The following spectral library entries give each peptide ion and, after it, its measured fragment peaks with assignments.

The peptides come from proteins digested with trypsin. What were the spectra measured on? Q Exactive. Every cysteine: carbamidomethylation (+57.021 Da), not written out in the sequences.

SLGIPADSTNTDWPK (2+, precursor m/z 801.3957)
mz[128.107]=1
mz[130.087]=2 y(1)-NH3+
mz[141.103]=13 internal PA-CO
mz[143.118]=32 internal LG-CO
mz[147.113]=6 y(1)+
mz[159.092]=4 immonium W
mz[169.098]=8 internal PA
mz[171.113]=2 internal LG
mz[173.129]=65 a(2)+
mz[201.124]=65 b(2)+
mz[213.124]=2
mz[216.098]=5 internal TN
mz[226.156]=5 y(2)-H2O+
mz[240.135]=3 b(3)-H2O+
mz[241.192]=2
mz[244.166]=23 y(2)+
mz[257.198]=6
mz[258.145]=100 b(3)+
mz[269.187]=1
mz[284.125]=16 internal PAD
mz[331.126]=2 internal NTD
mz[343.234]=18 a(4)+
mz[353.147]=2
mz[371.158]=6 internal PADS
mz[371.228]=2 b(4)+
mz[413.220]=1 y(3)-NH3+
mz[430.246]=16 y(3)+
mz[432.174]=2 internal TNTD
mz[436.186]=3
mz[454.195]=4
mz[472.204]=2 internal PADST
mz[501.194]=2
mz[519.207]=4
mz[545.278]=4 y(4)+
mz[551.212]=1
mz[568.241]=1
mz[569.227]=1
mz[586.248]=4 internal PADSTN
mz[616.789]=1
mz[634.239]=2
mz[646.324]=5 y(5)+
mz[652.255]=2
mz[669.279]=4
mz[670.270]=3
mz[687.293]=5
mz[688.269]=1
mz[705.280]=2
mz[760.362]=4 y(6)+
mz[766.302]=2
mz[784.311]=5
mz[785.303]=5
mz[820.305]=1
mz[861.409]=4 y(7)+
mz[944.402]=3
mz[948.442]=11 y(8)+
mz[960.410]=5
mz[970.385]=3
mz[988.408]=9
mz[1045.470]=1 y(9)-H2O+
mz[1063.473]=14 y(9)+
mz[1134.507]=16 y(10)+
mz[1213.556]=5 y(11)-H2O+
mz[1214.545]=4 y(11)-NH3+
mz[1231.562]=55 y(11)+
ID confidence: 99%

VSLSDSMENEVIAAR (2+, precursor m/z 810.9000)
mz[101.071]=6
mz[102.056]=5 immonium E
mz[104.053]=7 immonium M
mz[110.072]=18
mz[120.082]=23
mz[129.103]=20
mz[133.043]=4
mz[136.076]=42
mz[143.118]=5
mz[155.117]=7
mz[158.092]=5 y(1)-NH3+
mz[159.113]=32 a(2)+
mz[169.098]=14 b(2)-H2O+
mz[171.113]=5
mz[173.093]=7
mz[173.129]=52 internal SL-CO
mz[175.120]=46 y(1)+
mz[183.113]=7 internal SL-H2O
mz[183.150]=5
mz[187.108]=27 b(2)+
mz[191.084]=4
mz[197.129]=11
mz[199.181]=8
mz[201.124]=45 internal SL
mz[203.067]=19 internal SD
mz[211.144]=4
mz[227.176]=20
mz[244.094]=10 internal EN
mz[246.156]=22 y(2)+
mz[258.145]=6
mz[267.110]=6
mz[270.145]=5 internal SLS-H2O
mz[272.088]=13 internal SDS-H2O
mz[282.182]=31 b(3)-H2O+
mz[288.158]=5 internal SLS
mz[290.098]=15 internal SDS
mz[298.141]=7
mz[300.166]=5 y(3)-NH3+
mz[317.194]=62 y(3)+
mz[343.161]=14 internal NEV
mz[373.135]=6 internal ENE
mz[387.230]=4 b(4)+
mz[399.164]=5
mz[403.131]=5
mz[430.280]=30 y(4)+
mz[442.516]=7
mz[454.191]=7
mz[529.349]=37 y(5)+
mz[658.387]=18 y(6)+
mz[755.405]=6 y(7)-NH3+
mz[772.435]=75 y(7)+
mz[883.458]=6 y(8)-H2O+
mz[901.474]=98 y(8)+
mz[962.095]=5
mz[1032.518]=47 y(9)+
mz[1119.550]=100 y(10)+
mz[1216.575]=9 y(11)-H2O+
mz[1234.575]=81 y(11)+
mz[1303.605]=7 y(12)-H2O+
mz[1321.615]=89 y(12)+
mz[1372.812]=6
mz[1395.572]=6
mz[1434.690]=13 y(13)+
mz[1521.718]=8 y(14)+
ID confidence: 99%

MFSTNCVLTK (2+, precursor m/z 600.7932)
mz[104.050]=46 immonium M
mz[105.070]=3
mz[110.072]=6
mz[120.082]=69 immonium F
mz[129.066]=2
mz[129.103]=26 y(1)-H2O+
mz[130.087]=9 y(1)-NH3+
mz[132.082]=15
mz[133.043]=3 immonium C(cam)
mz[136.076]=9
mz[143.082]=2
mz[147.113]=19 y(1)+
mz[158.096]=3
mz[159.077]=2
mz[161.094]=2
mz[171.077]=2
mz[175.119]=3
mz[184.072]=3
mz[185.165]=2
mz[187.143]=2 internal LT-CO
mz[198.088]=2 internal TN-H2O
mz[199.072]=2
mz[203.119]=2
mz[206.100]=52
mz[215.140]=2 internal LT
mz[216.099]=2 internal TN
mz[230.150]=3 y(2)-H2O+
mz[232.140]=2
mz[248.162]=17 y(2)+
mz[251.122]=100 a(2)+
mz[259.123]=14
mz[260.107]=4 internal CV
mz[261.155]=2
mz[275.081]=7 internal NC
mz[279.117]=9 b(2)+
mz[283.141]=3
mz[285.120]=6 internal STN-H2O
mz[303.129]=3 internal STN
mz[318.147]=2
mz[320.158]=6
mz[339.167]=2
mz[357.124]=3
mz[361.246]=19 y(3)+
mz[366.149]=2 b(3)+
mz[367.162]=2
mz[372.151]=7
mz[374.150]=11 internal NCV
mz[376.128]=3 internal TNC
mz[384.187]=3
mz[426.203]=2
mz[442.874]=3
mz[460.311]=7 y(4)+
mz[463.161]=8 internal STNC
mz[463.218]=6
mz[471.221]=7
mz[562.230]=3
mz[620.345]=6 y(5)+
mz[646.333]=4
mz[734.381]=7 y(6)+
mz[759.417]=5
mz[835.438]=8 y(7)+
mz[869.422]=2
mz[922.468]=37 y(8)+
mz[1069.526]=3 y(9)+
ID confidence: 99%

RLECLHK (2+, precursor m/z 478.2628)
mz[110.068]=100
mz[112.087]=2 immonium R-NH3
mz[116.017]=2
mz[129.103]=31 y(1)-H2O+
mz[130.087]=28 y(1)-NH3+
mz[133.043]=4 immonium C(cam)
mz[136.076]=7
mz[138.065]=2
mz[147.113]=19 y(1)+
mz[155.093]=2
mz[156.077]=14
mz[157.109]=3
mz[221.143]=3
mz[223.735]=1
mz[225.172]=6
mz[234.145]=6
mz[248.152]=2
mz[266.161]=8 y(2)-H2O+
mz[270.191]=2 b(2)+
mz[273.856]=1
mz[284.171]=9 y(2)+
mz[371.239]=2 a(3)+
mz[399.236]=19 b(3)+
mz[405.207]=2 b(6)++
mz[443.393]=1
mz[443.444]=2
mz[444.255]=2
mz[468.256]=10
mz[469.755]=3 p-NH3++
mz[470.676]=1
mz[514.247]=4
mz[522.305]=2
mz[531.271]=7 a(4)+
mz[542.240]=7 b(4)-NH3+
mz[559.268]=41 b(4)+
mz[627.325]=13
mz[644.355]=81 a(5)+
mz[655.325]=2 b(5)-NH3+
mz[672.352]=42 b(5)+
mz[690.370]=2
mz[722.342]=5
mz[781.413]=34 y(6)-H2O+
mz[809.406]=6 b(6)+
mz[827.414]=26
mz[924.043]=2
mz[955.510]=17 p+
ID confidence: 99%

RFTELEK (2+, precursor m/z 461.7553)
mz[102.056]=27 immonium E
mz[104.053]=1
mz[110.072]=6
mz[112.087]=4 immonium R-NH3
mz[115.087]=2
mz[119.050]=3
mz[120.081]=4 immonium F
mz[129.103]=48 y(1)-H2O+
mz[130.050]=1
mz[130.087]=42 y(1)-NH3+
mz[136.076]=32
mz[147.113]=32 y(1)+
mz[157.109]=3
mz[158.092]=1
mz[167.055]=2
mz[175.119]=4
mz[195.113]=1
mz[197.129]=2
mz[217.135]=4
mz[222.123]=1
mz[231.097]=3 internal TE
mz[234.145]=3
mz[240.134]=6
mz[243.135]=2 internal EL
mz[255.145]=3
mz[258.145]=22 y(2)-H2O+
mz[259.155]=7
mz[276.156]=3 y(2)+
mz[279.097]=4
mz[287.151]=4 b(2)-NH3+
mz[304.177]=3 b(2)+
mz[313.187]=3
mz[341.018]=2
mz[343.208]=3
mz[359.029]=16
mz[361.198]=2
mz[377.231]=2 a(3)+
mz[379.182]=2
mz[387.214]=4 b(3)-H2O+
mz[388.197]=2 b(3)-NH3+
mz[389.238]=2 y(3)+
mz[405.226]=7 b(3)+
mz[472.253]=1
mz[473.213]=4
mz[489.248]=4
mz[506.275]=21 a(4)+
mz[516.260]=2 b(4)-H2O+
mz[517.243]=12 b(4)-NH3+
mz[533.284]=2
mz[534.268]=100 b(4)+
mz[573.300]=7
mz[602.336]=2
mz[619.356]=24 a(5)+
mz[630.326]=6 b(5)-NH3+
mz[644.335]=6
mz[647.353]=34 b(5)+
mz[731.370]=4
mz[748.402]=42 a(6)+
mz[759.365]=9 b(6)-NH3+
mz[776.393]=20 b(6)+
mz[794.407]=5
mz[904.485]=2
mz[922.498]=16 p+
mz[979.483]=8
ID confidence: 99%